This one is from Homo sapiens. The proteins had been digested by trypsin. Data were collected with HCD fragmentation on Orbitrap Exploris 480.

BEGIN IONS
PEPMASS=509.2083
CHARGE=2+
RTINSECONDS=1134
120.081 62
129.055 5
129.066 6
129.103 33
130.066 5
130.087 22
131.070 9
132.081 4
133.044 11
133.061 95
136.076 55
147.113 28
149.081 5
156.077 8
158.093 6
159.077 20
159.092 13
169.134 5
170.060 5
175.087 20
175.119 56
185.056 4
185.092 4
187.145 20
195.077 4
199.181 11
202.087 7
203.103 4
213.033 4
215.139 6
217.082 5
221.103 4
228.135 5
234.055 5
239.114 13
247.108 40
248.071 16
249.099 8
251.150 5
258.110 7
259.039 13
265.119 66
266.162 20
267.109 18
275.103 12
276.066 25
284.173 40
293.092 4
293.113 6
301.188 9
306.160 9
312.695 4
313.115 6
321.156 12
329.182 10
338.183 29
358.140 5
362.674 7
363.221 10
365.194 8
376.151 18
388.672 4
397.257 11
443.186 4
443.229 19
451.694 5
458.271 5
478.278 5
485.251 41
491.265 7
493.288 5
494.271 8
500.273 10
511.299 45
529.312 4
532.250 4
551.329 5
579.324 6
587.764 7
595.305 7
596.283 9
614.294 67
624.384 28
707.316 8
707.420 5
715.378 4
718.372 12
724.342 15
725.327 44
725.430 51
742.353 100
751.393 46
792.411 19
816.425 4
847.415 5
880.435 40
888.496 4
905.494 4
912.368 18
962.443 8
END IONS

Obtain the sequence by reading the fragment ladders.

The precursor has m/z 509.2083 and charge 2+, which gives a neutral mass of 1016.402 Da.

y ladder, read from the C-terminal end, beginning with water plus a proton (19.018):
y1 175.119: +156.101 = R
y2 338.183: +163.064 = Y
y3 485.251: +147.068 = F
y4 614.294: +129.043 = E
y5 742.353: +128.059 = Q
Step from the final y ion to the whole peptide (MH+): 275.06 = a mass that would fit C(+57.02) + D

Putting the steps together: {275.06}QEFYR. This is not a full sequence.

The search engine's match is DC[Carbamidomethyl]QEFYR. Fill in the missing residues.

Gap 275.06 -> DC[Carbamidomethyl] (275.058)
Calculated mass 1016.402 Da; observed 1016.402 Da.

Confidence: 99%
Peak labels:
| m/z | ion |
|---|---|
| 742.353 | y5 |
| 614.294 | y4 |
| 120.081 | imm. F |
| 175.119 | y1 |
| 136.076 | imm. Y |
| 725.327 | y5-NH3 |
| 485.251 | y3 |
| 338.183 | y2 |
| 276.066 | b2 |
| 248.071 | a2 |
| 724.342 | y5-H2O |
| 321.156 | y2-NH3 |
| 133.044 | imm. C(cam) |
| 596.283 | y4-H2O |
| 362.674 | y5-H2O^2+ |
| 158.093 | y1-NH3 |
| 451.694 | y6^2+ |
| 443.186 | y6-NH3^2+ |